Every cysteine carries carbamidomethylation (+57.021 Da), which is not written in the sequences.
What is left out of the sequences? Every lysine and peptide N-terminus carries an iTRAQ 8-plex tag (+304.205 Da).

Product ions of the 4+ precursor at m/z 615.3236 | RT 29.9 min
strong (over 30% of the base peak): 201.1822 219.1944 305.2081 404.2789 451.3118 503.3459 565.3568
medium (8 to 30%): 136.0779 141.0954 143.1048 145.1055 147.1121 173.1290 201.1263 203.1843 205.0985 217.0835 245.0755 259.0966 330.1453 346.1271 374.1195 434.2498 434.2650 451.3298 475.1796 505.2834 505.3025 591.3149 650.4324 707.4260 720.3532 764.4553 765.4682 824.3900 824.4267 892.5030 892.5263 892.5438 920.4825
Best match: VVFGGQVTDEEVESLNK (99%)
PTMs: only the fixed ones
Monoisotopic mass: 2457.3212 Da
Precursor error: -22.7 ppm
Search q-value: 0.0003
Neutral mass: 2457.265 Da
Fragment assignments:
mz,ion
305.2081,cleaved tag
374.1195,internal-DEE
404.2789,b1
451.3118,y1
503.3459,b2
565.3568,y2
707.4260,b4
764.4553,b5
765.4682,y4
892.5263,b6

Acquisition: organism=Arachis hypogaea. Experimental condition: run type: fraction series; material: shell; extract: high-pH reversed-phase peptide fraction; itraq channels: mixed treatment conditions. Enzyme used for proteolysis: trypsin. Mass spectrometer used: TripleTOF 5600.